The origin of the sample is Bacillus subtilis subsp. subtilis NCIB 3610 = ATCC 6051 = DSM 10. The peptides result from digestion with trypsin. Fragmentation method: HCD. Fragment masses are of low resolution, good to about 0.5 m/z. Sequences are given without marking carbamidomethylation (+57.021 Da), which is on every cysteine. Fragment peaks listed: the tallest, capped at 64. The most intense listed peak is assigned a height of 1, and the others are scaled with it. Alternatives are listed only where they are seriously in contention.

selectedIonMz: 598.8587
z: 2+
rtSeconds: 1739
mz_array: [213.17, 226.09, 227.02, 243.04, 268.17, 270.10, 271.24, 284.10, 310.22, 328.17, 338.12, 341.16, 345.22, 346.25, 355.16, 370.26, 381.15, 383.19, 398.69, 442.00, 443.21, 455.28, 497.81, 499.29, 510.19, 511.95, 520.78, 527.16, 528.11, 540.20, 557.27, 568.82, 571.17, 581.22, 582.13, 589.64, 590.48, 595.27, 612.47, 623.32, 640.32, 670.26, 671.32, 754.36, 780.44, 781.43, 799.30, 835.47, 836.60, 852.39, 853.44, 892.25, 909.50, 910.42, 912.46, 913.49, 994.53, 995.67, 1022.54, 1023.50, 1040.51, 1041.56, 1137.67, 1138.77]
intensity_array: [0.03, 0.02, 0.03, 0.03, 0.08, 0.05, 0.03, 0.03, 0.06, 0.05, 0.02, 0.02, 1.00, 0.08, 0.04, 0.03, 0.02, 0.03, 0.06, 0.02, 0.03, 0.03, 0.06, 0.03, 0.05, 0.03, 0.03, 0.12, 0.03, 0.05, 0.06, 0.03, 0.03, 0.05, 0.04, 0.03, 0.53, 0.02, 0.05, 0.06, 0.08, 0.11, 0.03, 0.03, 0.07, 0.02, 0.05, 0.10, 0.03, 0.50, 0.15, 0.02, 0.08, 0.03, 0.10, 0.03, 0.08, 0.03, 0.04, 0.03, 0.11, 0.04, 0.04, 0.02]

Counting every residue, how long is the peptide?
Peptide length = 10 residues.

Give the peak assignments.
268.17 = b2-NH3, 328.17 = y3-NH3, 345.22 = y3, 370.26 = a3, 381.15 = b3-NH3, 443.21 = y4-NH3, 499.29 = a4, 510.19 = b4-NH3, 527.16 = b4, 528.11 = b4 13C, 540.20 = y5-NH3, 557.27 = y5, 623.32 = b5-NH3, 640.32 = b5, 670.26 = y6, 671.32 = y6 13C, 799.30 = y7, 835.47 = b7-NH3, 836.60 = b7-NH3 13C, 852.39 = b7, 853.44 = b7 13C, 909.50 = b8, 910.42 = b8 13C, 912.46 = y8, 913.49 = y8 13C, 994.53 = a9, 1040.51 = y9, 1041.56 = y9 13C

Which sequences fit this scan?
RKLELPDGIR
Confidence in the match: very strong